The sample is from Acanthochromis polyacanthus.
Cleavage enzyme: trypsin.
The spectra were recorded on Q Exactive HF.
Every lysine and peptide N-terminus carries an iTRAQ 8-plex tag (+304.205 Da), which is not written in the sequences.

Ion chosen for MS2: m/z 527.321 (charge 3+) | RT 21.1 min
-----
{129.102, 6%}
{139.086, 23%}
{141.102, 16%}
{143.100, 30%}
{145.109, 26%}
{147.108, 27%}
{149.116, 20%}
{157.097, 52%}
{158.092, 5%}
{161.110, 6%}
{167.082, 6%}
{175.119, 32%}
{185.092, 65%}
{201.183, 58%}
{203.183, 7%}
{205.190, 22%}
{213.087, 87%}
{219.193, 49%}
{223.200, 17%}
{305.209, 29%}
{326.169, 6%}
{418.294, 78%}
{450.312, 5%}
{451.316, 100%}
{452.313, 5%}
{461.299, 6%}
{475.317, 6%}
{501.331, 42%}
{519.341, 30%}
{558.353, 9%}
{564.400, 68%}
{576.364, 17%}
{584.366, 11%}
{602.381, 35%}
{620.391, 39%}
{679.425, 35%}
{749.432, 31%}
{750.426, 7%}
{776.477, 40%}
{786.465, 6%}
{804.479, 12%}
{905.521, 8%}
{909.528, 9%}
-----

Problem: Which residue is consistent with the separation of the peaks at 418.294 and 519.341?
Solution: Between the peaks lies a gap of 101.047, matching threonine (T), for which the residue mass is 101.048.

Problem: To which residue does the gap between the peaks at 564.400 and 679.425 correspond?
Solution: The spacing of 115.025 matches aspartate (D), whose residue mass is 115.027.

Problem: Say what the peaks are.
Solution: 451.316 (y1 +K), 564.400 (y2 +L), 679.425 (y3 +D), 776.477 (y4 +P), 418.294 (b1 +L), 519.341 (b2 +T), 620.391 (b3 +T), 804.479 (b5 +PS), 501.331 (b2-H2O), 602.381 (b3-H2O), 786.465 (b5-H2O), 157.097 (internal-PS-CO), 167.082 (internal-PS-H2O), 185.092 (internal-PS), 213.087 (internal-PD), 326.169 (internal-PDL), 305.209 (tag ion)

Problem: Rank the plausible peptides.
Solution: LTTPSPDLK 99%

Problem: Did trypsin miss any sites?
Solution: No missed cleavages.

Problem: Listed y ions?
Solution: y1, y2, y3 and y4.

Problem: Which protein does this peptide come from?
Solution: Transporter (A0A3Q1ENA1), residues 569 to 577.